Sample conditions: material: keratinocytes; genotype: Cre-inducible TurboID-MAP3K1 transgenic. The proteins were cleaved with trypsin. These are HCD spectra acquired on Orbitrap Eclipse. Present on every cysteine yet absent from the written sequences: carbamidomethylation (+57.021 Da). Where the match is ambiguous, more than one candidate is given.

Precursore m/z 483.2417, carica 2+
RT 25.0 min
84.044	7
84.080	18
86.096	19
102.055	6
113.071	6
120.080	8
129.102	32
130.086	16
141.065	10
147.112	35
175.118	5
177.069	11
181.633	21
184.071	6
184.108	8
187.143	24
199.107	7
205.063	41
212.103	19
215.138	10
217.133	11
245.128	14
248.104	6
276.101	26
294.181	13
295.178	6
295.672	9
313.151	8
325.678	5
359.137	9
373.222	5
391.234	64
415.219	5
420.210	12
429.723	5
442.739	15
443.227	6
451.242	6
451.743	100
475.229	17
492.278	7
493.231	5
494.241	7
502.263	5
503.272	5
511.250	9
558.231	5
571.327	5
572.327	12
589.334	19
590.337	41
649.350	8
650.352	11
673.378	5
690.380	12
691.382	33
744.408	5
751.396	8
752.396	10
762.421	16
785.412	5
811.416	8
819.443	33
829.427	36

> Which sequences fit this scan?
M(+15.99)GATPTPFK (secure)

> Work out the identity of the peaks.
84.080 (immonium K-17), 120.080 (immonium F), 129.102 (y(1)-18), 130.086 (y(1)-17), 141.065 (b(2)-64), 147.112 (y(1)), 177.069 (a(2)), 205.063 (b(2)), 212.103 (b(3)-64), 248.104 (a(3)), 276.101 (b(3)), 294.181 (y(2)), 313.151 (b(4)-64), 359.137 (b(4)-18), 373.222 (y(3)-18), 391.234 (y(3)), 443.227 (internal PTPF), 451.242 (precursor-64(2+)), 492.278 (y(4)), 511.250 (b(6)-64), 571.327 (y(5)-18), 589.334 (y(5)), 690.380 (y(6))

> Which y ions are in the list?
y1, y2, y3, y4, y5 and y6.